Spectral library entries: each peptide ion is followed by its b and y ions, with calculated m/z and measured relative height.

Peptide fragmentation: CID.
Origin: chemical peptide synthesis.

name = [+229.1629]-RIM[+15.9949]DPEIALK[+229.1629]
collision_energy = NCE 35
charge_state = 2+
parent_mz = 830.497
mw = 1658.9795
m/z = 376.276 | h = 5 | ann = y(1); m/z = 489.360 | h = 5 | ann = y(2); m/z = 560.397 | h = 5 | ann = y(3); m/z = 673.481 | h = 7 | ann = y(4)
m/z = 761.418 | h = 64 | ann = b(4); m/z = 899.576 | h = 100 | ann = y(6); m/z = 987.513 | h = 2 | ann = b(6)
//

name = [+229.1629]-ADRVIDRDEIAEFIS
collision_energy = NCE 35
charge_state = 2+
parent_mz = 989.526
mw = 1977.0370
m/z = 416.234 | h = 5 | ann = b(2); m/z = 528.312 | h = 3 | ann = b(7)^2; m/z = 572.335 | h = 3 | ann = b(3); m/z = 585.825 | h = 8 | ann = b(8)^2
m/z = 650.346 | h = 3 | ann = b(9)^2; m/z = 671.404 | h = 3 | ann = b(4); m/z = 706.888 | h = 3 | ann = b(10)^2; m/z = 742.407 | h = 100 | ann = b(11)^2
m/z = 781.912 | h = 11 | ann = y(13)^2; m/z = 784.488 | h = 8 | ann = b(5); m/z = 806.928 | h = 16 | ann = b(12)^2; m/z = 839.426 | h = 2 | ann = y(14)^2
m/z = 880.462 | h = 17 | ann = b(13)^2; m/z = 899.515 | h = 34 | ann = b(6); m/z = 923.436 | h = 6 | ann = y(8); m/z = 937.004 | h = 23 | ann = b(14)^2
m/z = 1079.537 | h = 31 | ann = y(9); m/z = 1170.643 | h = 3 | ann = b(8)
//

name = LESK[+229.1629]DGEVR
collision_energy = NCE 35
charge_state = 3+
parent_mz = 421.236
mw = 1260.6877
m/z = 175.119 | h = 3 | ann = y(1); m/z = 230.629 | h = 2 | ann = y(4)^2; m/z = 243.134 | h = 14 | ann = b(2); m/z = 274.187 | h = 5 | ann = y(2)
m/z = 330.166 | h = 3 | ann = b(3); m/z = 344.216 | h = 10 | ann = b(4)^2; m/z = 401.729 | h = 8 | ann = b(5)^2; m/z = 403.230 | h = 10 | ann = y(3)
m/z = 460.251 | h = 7 | ann = y(4); m/z = 466.772 | h = 6 | ann = y(6)^2; m/z = 494.761 | h = 3 | ann = b(7)^2; m/z = 510.288 | h = 100 | ann = y(7)^2
m/z = 544.295 | h = 18 | ann = b(8)^2; m/z = 575.278 | h = 23 | ann = y(5)
//